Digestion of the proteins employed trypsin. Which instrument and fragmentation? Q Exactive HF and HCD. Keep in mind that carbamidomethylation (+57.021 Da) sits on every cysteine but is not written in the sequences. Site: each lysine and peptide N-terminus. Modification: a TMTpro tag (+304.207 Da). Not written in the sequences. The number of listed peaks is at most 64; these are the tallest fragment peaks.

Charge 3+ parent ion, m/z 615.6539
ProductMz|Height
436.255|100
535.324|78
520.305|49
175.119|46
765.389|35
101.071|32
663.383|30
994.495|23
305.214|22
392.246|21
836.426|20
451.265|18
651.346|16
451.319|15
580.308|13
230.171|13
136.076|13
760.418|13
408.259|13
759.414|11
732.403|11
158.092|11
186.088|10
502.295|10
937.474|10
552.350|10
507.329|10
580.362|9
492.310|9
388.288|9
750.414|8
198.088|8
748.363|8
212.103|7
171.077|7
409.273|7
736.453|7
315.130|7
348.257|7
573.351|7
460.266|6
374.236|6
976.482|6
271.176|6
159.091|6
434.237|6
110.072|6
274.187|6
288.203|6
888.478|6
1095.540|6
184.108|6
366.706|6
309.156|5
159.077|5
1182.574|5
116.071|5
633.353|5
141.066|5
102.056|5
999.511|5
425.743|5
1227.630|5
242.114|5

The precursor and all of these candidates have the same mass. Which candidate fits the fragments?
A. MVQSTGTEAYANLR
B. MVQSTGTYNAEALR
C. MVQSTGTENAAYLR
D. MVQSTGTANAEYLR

D; MVQSTGTANAEYLR.

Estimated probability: 99%
Fragment matches:
- imm(Q), 101.071
- imm(E), 102.056
- imm(Y), 136.076
- internal TG-H2O, 141.066
- y1-NH3, 158.092
- internal TG, 159.077
- y1, 175.119
- internal AN, 186.088
- y2-NH3, 271.176
- y2, 288.203
- tag ion, 305.214
- internal NAE, 315.130
- a1, 408.259
- y3-NH3, 434.237
- b1, 436.255
- y3, 451.265
- a2, 507.329
- b2, 535.324
- y4, 580.308
- y5, 651.346
- b3, 663.383
- b4-H2O, 732.403
- y6-NH3, 748.363
- b4, 750.414
- y6, 765.389
- y7, 836.426
- y8, 937.474
- y9-H2O, 976.482
- y9, 994.495
- y10, 1095.540
- y11, 1182.574